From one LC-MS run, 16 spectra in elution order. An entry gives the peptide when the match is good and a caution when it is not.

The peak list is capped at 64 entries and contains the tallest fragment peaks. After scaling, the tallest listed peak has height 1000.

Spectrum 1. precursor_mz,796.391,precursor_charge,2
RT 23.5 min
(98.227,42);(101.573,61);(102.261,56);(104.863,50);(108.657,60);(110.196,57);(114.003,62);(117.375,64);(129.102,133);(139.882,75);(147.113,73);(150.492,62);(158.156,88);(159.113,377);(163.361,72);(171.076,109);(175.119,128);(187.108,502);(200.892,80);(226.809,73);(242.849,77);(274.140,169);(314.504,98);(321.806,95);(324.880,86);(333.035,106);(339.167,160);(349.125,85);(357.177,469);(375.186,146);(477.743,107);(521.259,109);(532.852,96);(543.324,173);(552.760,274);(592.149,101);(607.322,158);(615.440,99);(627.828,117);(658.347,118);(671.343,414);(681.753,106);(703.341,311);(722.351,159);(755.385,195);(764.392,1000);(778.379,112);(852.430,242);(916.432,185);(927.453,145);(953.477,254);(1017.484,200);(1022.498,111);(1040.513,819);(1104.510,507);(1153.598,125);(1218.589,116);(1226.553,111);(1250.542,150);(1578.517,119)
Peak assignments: 175.119 y1 +R, 607.322 y5, 722.351 y6 +D, 916.432 y7 +H(+57.02), 1017.484 y8 +T, 1104.510 y9 +S, 552.760 y9^2+, 703.341 y12^2+ +STI, 187.108 b2 +SV, 274.140 b3 +S, 375.186 b4 +T, 543.324 y5-CH4SO, 953.477 y8-CH4SO, 1040.513 y9-CH4SO, 1153.598 y10-CH4SO, 671.343 y12-CH4SO^2+, 357.177 b4-H2O, 658.347 b7-H2O, 852.430 b8-H2O, 159.113 a2, 764.392 p-CH4SO^2+
Candidate sequences:
* SVSTISTH(+57.02)DM(+15.99)ATLR - likely, 75%

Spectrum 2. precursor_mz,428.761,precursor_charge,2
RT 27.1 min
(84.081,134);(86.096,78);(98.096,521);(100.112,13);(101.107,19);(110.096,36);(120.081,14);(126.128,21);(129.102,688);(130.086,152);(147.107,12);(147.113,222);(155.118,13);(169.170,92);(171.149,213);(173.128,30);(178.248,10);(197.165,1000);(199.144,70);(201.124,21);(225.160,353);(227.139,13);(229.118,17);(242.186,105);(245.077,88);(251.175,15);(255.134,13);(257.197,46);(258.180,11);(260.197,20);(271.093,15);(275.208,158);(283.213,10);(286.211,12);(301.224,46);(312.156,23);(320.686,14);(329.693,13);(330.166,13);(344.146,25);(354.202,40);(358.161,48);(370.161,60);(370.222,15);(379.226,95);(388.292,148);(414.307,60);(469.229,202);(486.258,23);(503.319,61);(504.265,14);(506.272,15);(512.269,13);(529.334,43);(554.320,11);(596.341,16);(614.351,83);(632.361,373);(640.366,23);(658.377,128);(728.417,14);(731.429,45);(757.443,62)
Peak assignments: no assignments
Candidate sequences: none found

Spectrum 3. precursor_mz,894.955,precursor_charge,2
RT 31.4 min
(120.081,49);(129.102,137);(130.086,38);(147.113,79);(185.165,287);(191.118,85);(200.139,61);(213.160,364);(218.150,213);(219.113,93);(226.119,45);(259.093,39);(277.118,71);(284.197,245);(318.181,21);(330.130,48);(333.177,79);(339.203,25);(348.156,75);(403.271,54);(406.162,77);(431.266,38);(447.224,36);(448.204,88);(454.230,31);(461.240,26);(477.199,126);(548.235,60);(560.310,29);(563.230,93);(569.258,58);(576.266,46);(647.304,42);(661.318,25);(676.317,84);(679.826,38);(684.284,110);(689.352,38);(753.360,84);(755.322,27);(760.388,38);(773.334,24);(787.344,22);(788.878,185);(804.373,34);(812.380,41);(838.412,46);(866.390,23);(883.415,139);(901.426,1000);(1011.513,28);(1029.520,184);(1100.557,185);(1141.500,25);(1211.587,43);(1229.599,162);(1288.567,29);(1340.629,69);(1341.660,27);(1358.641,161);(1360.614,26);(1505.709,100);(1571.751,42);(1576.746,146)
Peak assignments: no assignments
Candidate sequences: unknown

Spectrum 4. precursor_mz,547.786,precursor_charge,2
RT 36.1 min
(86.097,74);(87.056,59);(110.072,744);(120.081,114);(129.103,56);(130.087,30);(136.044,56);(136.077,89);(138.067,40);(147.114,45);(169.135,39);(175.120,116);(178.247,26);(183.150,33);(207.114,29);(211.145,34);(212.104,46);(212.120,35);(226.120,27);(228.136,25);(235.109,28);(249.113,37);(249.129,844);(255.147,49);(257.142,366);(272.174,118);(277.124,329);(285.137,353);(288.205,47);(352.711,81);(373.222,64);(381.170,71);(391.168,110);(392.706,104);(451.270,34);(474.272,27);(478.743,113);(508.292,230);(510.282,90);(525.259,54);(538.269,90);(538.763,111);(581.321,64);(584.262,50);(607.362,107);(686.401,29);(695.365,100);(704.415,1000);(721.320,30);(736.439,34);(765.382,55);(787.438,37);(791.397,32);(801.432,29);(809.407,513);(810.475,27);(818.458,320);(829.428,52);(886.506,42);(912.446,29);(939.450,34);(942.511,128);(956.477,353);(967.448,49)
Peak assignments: 175.120 y1 +R, 288.205 y2 +L, 451.270 y3 +Y, 508.292 y4 +G, 607.362 y5 +V, 704.415 y6 +P, 352.711 y6^2+, 818.458 y7 +N, 277.124 b2 +M(+31.99)L, 391.168 b3 +N, 801.432 y7-NH3, 136.044 a1, 249.129 a2, 212.104 internal-NP, 228.136 internal-LN, 86.097 Imm-L/I, 87.056 Imm-N, 136.077 Imm-Y
Candidate sequences:
* M(+31.99)LNPVGYLR - likely, 80%

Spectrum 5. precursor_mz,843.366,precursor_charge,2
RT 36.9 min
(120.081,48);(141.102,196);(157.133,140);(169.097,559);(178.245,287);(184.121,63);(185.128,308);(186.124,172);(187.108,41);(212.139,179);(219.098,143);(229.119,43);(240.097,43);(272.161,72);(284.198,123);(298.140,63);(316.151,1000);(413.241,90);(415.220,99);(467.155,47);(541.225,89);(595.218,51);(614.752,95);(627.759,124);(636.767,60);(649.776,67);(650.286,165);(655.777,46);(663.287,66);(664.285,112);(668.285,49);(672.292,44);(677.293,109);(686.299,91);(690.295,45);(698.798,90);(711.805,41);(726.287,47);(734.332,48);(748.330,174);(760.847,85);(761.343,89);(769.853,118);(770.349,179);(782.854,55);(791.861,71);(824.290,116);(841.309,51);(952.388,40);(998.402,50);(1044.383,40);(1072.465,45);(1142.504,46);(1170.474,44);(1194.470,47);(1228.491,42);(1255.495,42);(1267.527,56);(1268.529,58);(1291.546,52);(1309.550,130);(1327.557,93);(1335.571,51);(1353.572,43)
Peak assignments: 219.098 y2 +AE, 316.151 y3 +P, 415.220 y4 +V, 1044.383 y9, 185.128 b2 +AL, 284.198 b3 +V, 413.241 b4 +E, 298.140 y3-H2O, 1255.495 y11-H2O, 1353.572 b12-NH3, 157.133 a2, 120.081 Imm-F
Candidate sequences:
* ALVEQTGDKFEVPAE, carrying an iron(III) ion in place of three protons (+52.911 Da) at an undetermined site - probable, 90%

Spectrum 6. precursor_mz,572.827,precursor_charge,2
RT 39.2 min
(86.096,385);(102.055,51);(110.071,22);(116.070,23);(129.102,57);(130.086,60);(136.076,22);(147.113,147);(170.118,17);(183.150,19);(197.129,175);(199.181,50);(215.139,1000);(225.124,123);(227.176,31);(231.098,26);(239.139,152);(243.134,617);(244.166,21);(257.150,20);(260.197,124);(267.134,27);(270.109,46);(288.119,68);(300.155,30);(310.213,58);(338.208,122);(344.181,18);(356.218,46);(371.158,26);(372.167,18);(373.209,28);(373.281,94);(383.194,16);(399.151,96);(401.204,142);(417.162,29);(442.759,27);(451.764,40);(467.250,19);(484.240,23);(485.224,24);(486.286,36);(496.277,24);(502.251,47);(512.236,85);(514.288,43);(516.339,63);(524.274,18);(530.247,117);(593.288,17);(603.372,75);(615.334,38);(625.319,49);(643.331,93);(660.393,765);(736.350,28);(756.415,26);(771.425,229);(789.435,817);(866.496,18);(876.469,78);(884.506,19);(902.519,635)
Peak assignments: 147.113 y1 +K, 260.197 y2 +I, 373.281 y3 +L, 516.339 y4 +E(+14.02), 603.372 y5 +S, 660.393 y6 +G, 789.435 y7 +E, 902.519 y8 +L, 451.764 y8^2+, 243.134 b2 +EL, 356.218 b3 +L, 129.102 y1-H2O, 130.086 y1-NH3, 771.425 y7-H2O, 884.506 y8-H2O, 442.759 y8-H2O^2+, 225.124 b2-H2O, 338.208 b3-H2O, 467.250 b4-H2O, 524.274 b5-H2O, 102.055 a1, 215.139 a2, 199.181 internal-LL-CO, 227.176 internal-LL, 231.098 internal-SE(+14.02), 239.139 internal-E(+14.02)L-H2O, 257.150 internal-E(+14.02)L, 270.109 internal-GSE(+14.02)-H2O, 288.119 internal-GSE(+14.02), 300.155 internal-LEG, 344.181 internal-SE(+14.02)L, 401.204 internal-GSE(+14.02)L, 417.162 internal-EGSE(+14.02), 86.096 Imm-L/I
Candidate sequences:
* ELLEGSE(+14.02)LIK - probable, 90%
Bonds covered: 8 of 9

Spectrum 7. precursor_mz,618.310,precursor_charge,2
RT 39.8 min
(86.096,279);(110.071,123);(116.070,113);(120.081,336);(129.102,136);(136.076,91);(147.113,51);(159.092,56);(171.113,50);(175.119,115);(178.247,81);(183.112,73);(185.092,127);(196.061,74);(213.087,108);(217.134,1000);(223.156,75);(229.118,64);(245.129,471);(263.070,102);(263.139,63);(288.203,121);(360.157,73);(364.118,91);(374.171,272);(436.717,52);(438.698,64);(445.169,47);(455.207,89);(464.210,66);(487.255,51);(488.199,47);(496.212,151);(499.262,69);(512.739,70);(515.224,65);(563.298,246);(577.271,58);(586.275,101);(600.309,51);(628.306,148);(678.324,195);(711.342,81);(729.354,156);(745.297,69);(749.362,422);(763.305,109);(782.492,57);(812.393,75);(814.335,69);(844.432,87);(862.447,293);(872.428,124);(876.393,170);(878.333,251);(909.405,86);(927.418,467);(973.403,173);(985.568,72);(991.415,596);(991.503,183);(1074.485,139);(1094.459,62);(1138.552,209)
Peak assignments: 175.119 y1 +R, 288.203 y2 +I, 563.298 y5 +GSM, 678.324 y6 +D, 749.362 y7 +A, 862.447 y8 +L, 1138.552 y10 +FE, 245.129 b2 +PF, 374.171 b3 +E, 487.255 b4 +L, 844.432 y8-H2O, 217.134 a2, 86.096 Imm-L/I, 120.081 Imm-F
Candidate sequences:
* PFELADGSMIR - confident, 99%
Bonds covered: 8 of 10

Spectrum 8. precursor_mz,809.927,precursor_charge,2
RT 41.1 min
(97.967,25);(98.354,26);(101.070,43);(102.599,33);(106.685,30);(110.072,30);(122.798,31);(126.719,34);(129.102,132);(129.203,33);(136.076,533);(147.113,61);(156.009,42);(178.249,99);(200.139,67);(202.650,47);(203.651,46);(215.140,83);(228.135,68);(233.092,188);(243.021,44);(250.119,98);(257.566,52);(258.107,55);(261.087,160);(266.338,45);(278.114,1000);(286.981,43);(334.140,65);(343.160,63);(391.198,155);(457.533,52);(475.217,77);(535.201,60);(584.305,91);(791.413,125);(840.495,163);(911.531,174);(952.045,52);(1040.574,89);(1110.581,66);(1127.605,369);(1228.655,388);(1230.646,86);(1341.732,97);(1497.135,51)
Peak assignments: 147.113 y1 +K, 840.495 y8, 911.531 y9 +A, 1040.574 y10 +E, 1127.605 y11 +S, 1228.655 y12 +T, 1341.732 y13 +L, 278.114 b2 +YN, 391.198 b3 +L, 129.102 y1-H2O, 1110.581 y11-NH3, 261.087 b2-NH3, 475.217 b4-NH3, 250.119 a2, 200.139 internal-AK, 215.140 internal-LT, 228.135 internal-NL, 136.076 Imm-Y
Candidate sequences:
* YNLTSEAKAALD(-18.01)NVK - possible, 55%

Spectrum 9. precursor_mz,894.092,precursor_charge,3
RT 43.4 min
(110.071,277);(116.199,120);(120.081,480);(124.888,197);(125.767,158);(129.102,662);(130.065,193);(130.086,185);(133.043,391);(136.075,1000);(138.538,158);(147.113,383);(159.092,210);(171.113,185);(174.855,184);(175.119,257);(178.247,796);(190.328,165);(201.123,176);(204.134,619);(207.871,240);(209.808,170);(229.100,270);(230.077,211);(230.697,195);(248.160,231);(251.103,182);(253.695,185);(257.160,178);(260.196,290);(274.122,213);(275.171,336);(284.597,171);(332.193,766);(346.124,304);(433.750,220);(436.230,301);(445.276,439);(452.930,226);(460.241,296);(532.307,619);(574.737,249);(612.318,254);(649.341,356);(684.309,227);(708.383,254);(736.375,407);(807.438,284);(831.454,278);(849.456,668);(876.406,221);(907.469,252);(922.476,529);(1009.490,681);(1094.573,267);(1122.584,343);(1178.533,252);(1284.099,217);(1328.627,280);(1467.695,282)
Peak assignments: 147.113 y1 +K, 204.134 y2 +G, 275.171 y3 +A, 332.193 y4 +G, 445.276 y5 +L, 532.307 y6 +S, 807.438 y8 +FQ, 1328.627 y12, 1284.099 y23^2+, 171.113 b2 +LG, 436.230 b4 +QH, 649.341 b6 +NV, 736.375 b7 +S, 849.456 b8 +L, 1009.490 b9 +C(+57.02), 1122.584 b10 +I, 612.318 b11^2+ +T, 1467.695 b13 +ED, 129.102 y1-H2O, 130.086 y1-NH3, 257.160 y3-H2O, 831.454 b8-H2O, 708.383 a7, 1094.573 a10, 201.123 internal-SL, 274.122 internal-LC(+57.02), 346.124 internal-TED, 110.071 Imm-H, 120.081 Imm-F, 133.043 Imm-C(cam), 136.075 Imm-Y
Candidate sequences:
* LGQHNVSLC(+57.02)ITEDYQN(+0.98)FQSLGAGK - probable, 95%
Bonds covered: 18 of 23

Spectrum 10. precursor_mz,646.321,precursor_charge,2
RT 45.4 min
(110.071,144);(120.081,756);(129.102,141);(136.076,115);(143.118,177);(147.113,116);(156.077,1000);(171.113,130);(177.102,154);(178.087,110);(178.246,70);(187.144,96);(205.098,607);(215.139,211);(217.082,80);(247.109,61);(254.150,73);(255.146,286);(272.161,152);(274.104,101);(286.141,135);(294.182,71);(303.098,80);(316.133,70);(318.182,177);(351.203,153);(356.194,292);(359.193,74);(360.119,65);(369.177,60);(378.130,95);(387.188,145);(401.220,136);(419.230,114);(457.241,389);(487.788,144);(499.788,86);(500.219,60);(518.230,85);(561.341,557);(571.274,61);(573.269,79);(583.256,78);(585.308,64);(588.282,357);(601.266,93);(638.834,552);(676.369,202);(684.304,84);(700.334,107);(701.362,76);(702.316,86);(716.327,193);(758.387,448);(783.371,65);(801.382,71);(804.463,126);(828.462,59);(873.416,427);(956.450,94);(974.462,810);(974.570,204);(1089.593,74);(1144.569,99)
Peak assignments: 156.077 y1 +H, 255.146 y2 +V, 356.194 y3 +T, 457.241 y4 +T, 588.282 y5 +M, 701.362 y6 +L, 758.387 y7 +G, 873.416 y8 +D, 974.462 y9 +T, 1144.569 y11 +GI, 205.098 b2 +FG, 318.182 b3 +I, 419.230 b4 +T, 956.450 y9-H2O, 401.220 b4-H2O, 573.269 b6-H2O, 177.102 a2, 143.118 internal-GI-CO, 171.113 internal-GI, 187.144 internal-IT-CO, 215.139 internal-IT, 217.082 internal-TD, 254.150 internal-GIT-H2O, 272.161 internal-GIT, 274.104 internal-TDG, 286.141 internal-DGL, 387.188 internal-GITD, 110.071 Imm-H, 120.081 Imm-F
Candidate sequences:
* FGITDGLMTTVH - confident, 99%
Bonds covered: 11 of 11

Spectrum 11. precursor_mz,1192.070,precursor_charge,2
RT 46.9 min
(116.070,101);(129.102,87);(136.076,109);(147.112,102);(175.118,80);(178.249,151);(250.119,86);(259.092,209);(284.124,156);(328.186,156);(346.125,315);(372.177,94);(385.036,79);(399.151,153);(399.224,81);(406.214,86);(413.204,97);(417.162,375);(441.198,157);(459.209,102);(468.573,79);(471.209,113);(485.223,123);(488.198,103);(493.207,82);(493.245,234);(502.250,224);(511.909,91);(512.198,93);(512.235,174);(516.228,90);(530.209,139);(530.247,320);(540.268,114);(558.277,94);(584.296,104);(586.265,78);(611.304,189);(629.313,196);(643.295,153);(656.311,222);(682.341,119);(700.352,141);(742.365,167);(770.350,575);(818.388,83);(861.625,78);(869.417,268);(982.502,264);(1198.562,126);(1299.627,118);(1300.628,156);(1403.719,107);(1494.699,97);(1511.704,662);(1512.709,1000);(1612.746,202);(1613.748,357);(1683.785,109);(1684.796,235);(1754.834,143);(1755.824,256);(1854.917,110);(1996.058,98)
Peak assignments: 147.112 y1 +K, 406.214 y4 +GAM, 493.245 y5 +S, 656.311 y6 +Y, 770.350 y7 +N, 869.417 y8 +V, 982.502 y9 +L, 1299.627 y12 +TTD, 1511.704 y14 +PD, 1612.746 y15 +T, 1683.785 y16 +A, 1754.834 y17 +A, 417.162 b4, 530.247 b5 +L, 629.313 b6 +V, 700.352 b7 +A, 129.102 y1-H2O, 284.124 b3-H2O, 399.151 b4-H2O, 512.235 b5-H2O, 611.304 b6-H2O, 682.341 b7-H2O, 502.250 a5, 259.092 internal-E(+14.02)D, 328.186 internal-DLV, 346.125 internal-SE(+14.02)D, 372.177 internal-E(+14.02)DL, 399.224 internal-DLVA, 459.209 internal-SE(+14.02)DL, 530.209 internal-PDTTD, 643.295 internal-PDTTDL, 136.076 Imm-Y, 1300.628 y12 13C, 1512.709 y14 13C, 1613.748 y15 13C, 1755.824 y17 13C
Candidate sequences:
* ASE(+14.02)DLVAATPDTTDLVNYSGAMK - probable, 85%
Bonds covered: 14 of 22

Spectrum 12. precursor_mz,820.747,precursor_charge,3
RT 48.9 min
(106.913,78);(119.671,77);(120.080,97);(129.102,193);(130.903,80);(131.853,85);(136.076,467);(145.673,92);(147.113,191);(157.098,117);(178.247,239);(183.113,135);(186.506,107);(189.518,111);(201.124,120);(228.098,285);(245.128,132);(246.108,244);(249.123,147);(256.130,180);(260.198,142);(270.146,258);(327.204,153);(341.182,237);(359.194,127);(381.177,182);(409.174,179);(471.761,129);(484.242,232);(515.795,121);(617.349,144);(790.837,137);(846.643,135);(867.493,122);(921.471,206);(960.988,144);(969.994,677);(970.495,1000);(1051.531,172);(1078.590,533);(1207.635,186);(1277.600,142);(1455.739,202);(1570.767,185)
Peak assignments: no assignments
Candidate sequences: no reliable match

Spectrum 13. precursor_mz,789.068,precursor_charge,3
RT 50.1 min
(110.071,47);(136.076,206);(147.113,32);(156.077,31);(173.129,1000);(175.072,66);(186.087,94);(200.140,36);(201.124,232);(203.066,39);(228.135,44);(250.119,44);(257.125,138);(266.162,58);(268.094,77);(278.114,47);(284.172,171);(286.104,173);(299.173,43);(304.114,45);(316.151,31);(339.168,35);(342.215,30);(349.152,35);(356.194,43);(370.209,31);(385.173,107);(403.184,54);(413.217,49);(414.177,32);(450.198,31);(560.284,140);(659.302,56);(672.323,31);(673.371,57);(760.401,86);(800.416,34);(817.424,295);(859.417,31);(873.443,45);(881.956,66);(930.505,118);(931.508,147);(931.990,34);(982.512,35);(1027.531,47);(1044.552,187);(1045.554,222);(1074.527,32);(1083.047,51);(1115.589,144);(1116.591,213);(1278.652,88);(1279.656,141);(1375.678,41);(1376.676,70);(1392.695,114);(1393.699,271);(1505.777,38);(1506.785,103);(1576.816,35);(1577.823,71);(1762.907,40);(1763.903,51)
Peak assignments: 147.113 y1 +K, 284.172 y2 +H, 413.217 y3 +E, 560.284 y4 +F, 673.371 y5 +I, 760.401 y6 +S, 817.424 y7 +G, 930.505 y8 +I, 1044.552 y9 +N, 1115.589 y10 +A, 1278.652 y11 +Y, 1392.695 y12 +N, 1505.777 y13 +I, 1576.816 y14 +A, 201.124 b2 +SL, 316.151 b3 +N(+0.98), 403.184 b4 +S, 859.417 b9, 266.162 y2-H2O, 1027.531 y9-NH3, 1375.678 y12-NH3, 385.173 b4-H2O, 173.129 a2, 175.072 internal-N(+0.98)S-CO, 186.087 internal-GQ, 200.140 internal-IN-CO, 203.066 internal-N(+0.98)S, 228.135 internal-IN, 250.119 internal-NY-CO, 257.125 internal-GQA, 278.114 internal-NY, 286.104 internal-N(+0.98)ST-H2O, 299.173 internal-AIN, 304.114 internal-N(+0.98)ST, 349.152 internal-NYA, 356.194 internal-VGQA, 370.209 internal-GQAI, 414.177 internal-FEH, 110.071 Imm-H, 136.076 Imm-Y, 931.508 y8 13C, 1045.554 y9 13C, 1116.591 y10 13C, 1279.656 y11 13C, 1376.676 y12-NH3 13C, 1393.699 y12 13C, 1506.785 y13 13C, 1577.823 y14 13C
Candidate sequences:
* SLN(+0.98)STVGQAINYANIGSIFEHK picked at isotope +1 - probable, 90%
Bonds covered: 17 of 21

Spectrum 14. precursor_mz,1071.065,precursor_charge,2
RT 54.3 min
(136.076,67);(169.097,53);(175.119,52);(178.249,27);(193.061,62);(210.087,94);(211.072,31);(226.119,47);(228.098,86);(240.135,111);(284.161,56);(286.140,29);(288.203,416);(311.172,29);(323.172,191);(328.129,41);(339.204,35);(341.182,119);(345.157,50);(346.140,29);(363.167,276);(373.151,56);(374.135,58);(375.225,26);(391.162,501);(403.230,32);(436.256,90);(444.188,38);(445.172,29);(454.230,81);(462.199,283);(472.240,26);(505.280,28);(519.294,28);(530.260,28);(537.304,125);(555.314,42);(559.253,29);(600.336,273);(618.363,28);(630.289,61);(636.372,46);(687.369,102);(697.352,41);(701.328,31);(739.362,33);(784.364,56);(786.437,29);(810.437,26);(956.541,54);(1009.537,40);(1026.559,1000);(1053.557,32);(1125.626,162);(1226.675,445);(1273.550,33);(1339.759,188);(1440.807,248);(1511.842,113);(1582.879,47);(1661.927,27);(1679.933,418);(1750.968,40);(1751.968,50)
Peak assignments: 175.119 y1 +R, 288.203 y2 +L, 403.230 y3 +D, 1339.759 y13, 1440.807 y14 +T, 1511.842 y15 +A, 1582.879 y16 +A, 1679.933 y17 +P, 1750.968 y18 +A, 228.098 b2 +(+42.01)-QG, 391.162 b3 +Y, 462.199 b4 +A, 559.253 b5 +P, 630.289 b6 +A, 701.328 b7 +A, 1661.927 y17-H2O, 210.087 b2-H2O, 211.072 b2-NH3, 373.151 b3-H2O, 374.135 b3-NH3, 444.188 b4-H2O, 445.172 b4-NH3, 784.364 b8-H2O, 363.167 a3, 169.097 internal-AP, 240.135 internal-APA, 286.140 internal-AVD, 311.172 internal-APAA, 341.182 internal-PAAT, 136.076 Imm-Y, 1751.968 y18 13C
Candidate sequences:
* (+42.01)-QGYAPAATVTVPAEAVAVDLR - probable, 85%
Bonds covered: 10 of 20

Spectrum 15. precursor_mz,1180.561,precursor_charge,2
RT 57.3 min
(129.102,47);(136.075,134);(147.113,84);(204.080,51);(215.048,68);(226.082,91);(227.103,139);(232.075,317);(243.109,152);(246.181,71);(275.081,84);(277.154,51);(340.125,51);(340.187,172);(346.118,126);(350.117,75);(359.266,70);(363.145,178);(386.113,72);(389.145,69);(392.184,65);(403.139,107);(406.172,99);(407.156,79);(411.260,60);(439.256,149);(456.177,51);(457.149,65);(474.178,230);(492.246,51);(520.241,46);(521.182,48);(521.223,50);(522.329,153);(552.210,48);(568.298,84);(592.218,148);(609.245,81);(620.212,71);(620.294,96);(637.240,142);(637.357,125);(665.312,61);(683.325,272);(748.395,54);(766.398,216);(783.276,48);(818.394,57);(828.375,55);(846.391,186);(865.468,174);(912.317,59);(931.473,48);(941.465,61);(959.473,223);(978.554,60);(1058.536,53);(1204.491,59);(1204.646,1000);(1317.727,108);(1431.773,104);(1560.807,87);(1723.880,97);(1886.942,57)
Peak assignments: 147.113 y1 +K, 246.181 y2 +V, 359.266 y3 +L, 522.329 y4 +Y, 637.357 y5 +D, 766.398 y6 +E, 865.468 y7 +V, 978.554 y8 +I, 1204.646 y10 +PE, 1317.727 y11 +I, 1431.773 y12 +N, 1560.807 y13 +E, 1723.880 y14 +Y, 1886.942 y15 +Y, 232.075 b2 +AC(+57.02), 346.118 b3 +N, 474.178 b4 +Q, 637.240 b5 +Y, 129.102 y1-H2O, 748.395 y6-H2O, 457.149 b4-NH3, 620.212 b5-NH3, 783.276 b6-NH3, 912.317 b7-NH3, 204.080 a2, 609.245 a5, 227.103 internal-PE, 243.109 internal-NQ, 275.081 internal-C(+57.02)N, 277.154 internal-YL, 340.187 internal-IPE, 389.145 internal-YEN-H2O, 392.184 internal-DYL, 403.139 internal-C(+57.02)NQ, 406.172 internal-NQY, 407.156 internal-YEN, 439.256 internal-PEIV, 456.177 internal-YYE, 520.241 internal-YENI, 521.223 internal-EDYL, 568.298 internal-PEIVE, 683.325 internal-PEIVED, 136.075 Imm-Y
Candidate sequences:
* AC(+57.02)NQYYENIPEIVEDYLVK - confident, 99%
Bonds covered: 16 of 18

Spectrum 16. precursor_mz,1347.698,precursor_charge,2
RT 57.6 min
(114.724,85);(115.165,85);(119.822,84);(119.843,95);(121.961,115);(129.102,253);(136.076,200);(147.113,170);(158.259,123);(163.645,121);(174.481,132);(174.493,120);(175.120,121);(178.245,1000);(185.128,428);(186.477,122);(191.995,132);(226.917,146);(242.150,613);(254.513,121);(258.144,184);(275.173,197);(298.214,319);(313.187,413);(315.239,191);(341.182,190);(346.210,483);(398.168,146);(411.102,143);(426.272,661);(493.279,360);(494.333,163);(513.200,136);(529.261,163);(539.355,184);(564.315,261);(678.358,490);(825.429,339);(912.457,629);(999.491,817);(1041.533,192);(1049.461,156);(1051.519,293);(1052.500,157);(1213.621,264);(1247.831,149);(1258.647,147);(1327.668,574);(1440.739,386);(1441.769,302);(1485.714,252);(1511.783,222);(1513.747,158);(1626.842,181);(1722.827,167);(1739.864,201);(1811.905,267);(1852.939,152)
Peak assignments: 147.113 y1 +K, 275.173 y2 +Q, 346.210 y3 +A, 493.279 y4 +F, 564.315 y5 +A, 678.358 y6 +N, 825.429 y7 +F, 912.457 y8 +S, 999.491 y9 +S, 1213.621 y11 +TL, 1327.668 y12 +N, 1440.739 y13 +L, 1511.783 y14 +A, 1739.864 y16 +NN, 185.128 b2 +LA, 298.214 b3 +L, 426.272 b4 +Q, 539.355 b5 +I, 129.102 y1-H2O, 258.144 y2-NH3, 1722.827 y16-NH3, 242.150 internal-LQ, 313.187 internal-ALQ
Candidate sequences:
* LALQIN(+0.98)GTAANNALNTLSSFNAFAQK picked at isotope +1 - likely, 70%
* LALQINGTAAN(+0.98)NALNTLSSFNAFAQK picked at isotope +1 - unlikely, 10%
* LALQINGTAANN(+0.98)ALNTLSSFNAFAQK picked at isotope +1 - unlikely, 10%

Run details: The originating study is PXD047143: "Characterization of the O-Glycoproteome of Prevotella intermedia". Sample organism: Prevotella intermedia ATCC 25611 = DSM 20706. Conditions of this sample: strain: ATCC 25611. Protease for the digest: trypsin. The instrument in this experiment was Orbitrap Fusion Lumos.